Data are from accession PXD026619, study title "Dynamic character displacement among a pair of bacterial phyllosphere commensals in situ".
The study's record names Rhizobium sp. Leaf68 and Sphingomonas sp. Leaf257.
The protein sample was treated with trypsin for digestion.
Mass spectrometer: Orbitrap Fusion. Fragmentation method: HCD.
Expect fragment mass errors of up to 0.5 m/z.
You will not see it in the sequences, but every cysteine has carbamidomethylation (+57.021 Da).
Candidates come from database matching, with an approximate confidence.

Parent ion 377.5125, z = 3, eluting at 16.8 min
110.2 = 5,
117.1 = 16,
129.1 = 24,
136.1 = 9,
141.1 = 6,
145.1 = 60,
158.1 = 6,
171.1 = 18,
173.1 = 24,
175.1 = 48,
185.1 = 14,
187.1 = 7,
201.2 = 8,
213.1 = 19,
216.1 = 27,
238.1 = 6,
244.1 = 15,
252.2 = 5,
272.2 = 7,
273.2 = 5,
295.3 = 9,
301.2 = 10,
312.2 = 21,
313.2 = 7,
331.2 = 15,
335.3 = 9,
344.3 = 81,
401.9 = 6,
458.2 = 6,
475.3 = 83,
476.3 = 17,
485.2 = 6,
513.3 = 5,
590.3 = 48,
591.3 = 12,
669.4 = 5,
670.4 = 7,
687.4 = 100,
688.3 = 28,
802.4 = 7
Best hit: ISGADPDYHR, confident
PTMs: none; Molecular formula: C48H71N15O17; Precursor mass error: +0.4 ppm; Intensity explained: 65%; Source protein: Catalase (HKX05_19820, A0A7Y7QYC4); Neutral mass: 1129.516 Da; Residues the ladder does not order: I1-S2, G3-A4
Interpreted peaks: y1 +R = 175.1, y2 +H = 312.2, y3 +Y = 475.3, y3++ = 238.1, y4 +D = 590.3, y5 +P = 687.4, y5++ = 344.3, y6 +D = 802.4, b2 +IS = 201.2, y1-NH3 = 158.1, y3-NH3 = 458.2, y5-H2O = 669.4, y5-NH3 = 670.4, y5-H2O++ = 335.3, a2 = 173.1, immonium H = 110.2, immonium Y = 136.1, y3 isotope = 476.3, y4 isotope = 591.3, y5 isotope = 688.3